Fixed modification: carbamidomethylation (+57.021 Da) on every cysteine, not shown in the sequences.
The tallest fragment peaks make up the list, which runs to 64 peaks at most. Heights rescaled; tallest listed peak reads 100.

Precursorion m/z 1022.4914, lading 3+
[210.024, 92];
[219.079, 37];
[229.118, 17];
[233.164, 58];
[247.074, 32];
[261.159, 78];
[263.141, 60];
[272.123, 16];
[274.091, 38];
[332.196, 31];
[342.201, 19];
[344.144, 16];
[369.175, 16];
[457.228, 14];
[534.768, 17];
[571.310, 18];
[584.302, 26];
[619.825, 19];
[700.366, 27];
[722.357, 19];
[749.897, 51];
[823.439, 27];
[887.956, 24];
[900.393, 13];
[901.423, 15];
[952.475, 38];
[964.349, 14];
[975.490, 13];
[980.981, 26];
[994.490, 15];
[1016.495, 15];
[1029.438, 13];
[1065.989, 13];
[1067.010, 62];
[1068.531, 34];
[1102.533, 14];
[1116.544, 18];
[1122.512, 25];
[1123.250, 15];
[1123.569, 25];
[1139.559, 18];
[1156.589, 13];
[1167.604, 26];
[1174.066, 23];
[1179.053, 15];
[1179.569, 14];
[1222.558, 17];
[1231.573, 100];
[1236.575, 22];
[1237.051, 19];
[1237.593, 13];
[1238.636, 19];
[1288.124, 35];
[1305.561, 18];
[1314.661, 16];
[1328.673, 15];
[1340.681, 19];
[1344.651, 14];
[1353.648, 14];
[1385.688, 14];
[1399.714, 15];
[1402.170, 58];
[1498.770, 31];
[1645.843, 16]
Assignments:
mz,ion
263.141,y2 +MI
261.159,b2 +FL
332.196,b3 +A
1156.589,b11
1328.673,b13 +TA
1399.714,b14 +A
700.366,b14++
1498.770,b15 +V
749.897,b15++
1645.843,b16 +F
823.439,b16++
887.956,b17++ +E
952.475,b18++ +E
980.981,b19++ +G
1067.010,b21++ +GD
1116.544,b22++ +V
1174.066,b23++ +D
1231.573,b24++ +D
1288.124,b25++ +L
1344.651,b26++ +L
1402.170,b27++ +D
1139.559,b11-NH3
1222.558,b24-H2O++
233.164,a2
1016.495,p-H2O+++
219.079,int DM-CO
229.118,int DL
247.074,int DM
272.123,int GDV
342.201,int DLL
344.144,int DDL
457.228,int DDLL
Top hit: FLAPKDKPSGDTAAVFEEGGDVDDLLDMI (confident, 99%)
PTMs: none
Explained intensity: 61%
Backbone bonds with an ion: 17 of 28
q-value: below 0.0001
Taxon: Homo sapiens

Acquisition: The study covers Homo sapiens and Mus musculus. Digestion was done with trypsin. Instrument of acquisition: Q Exactive.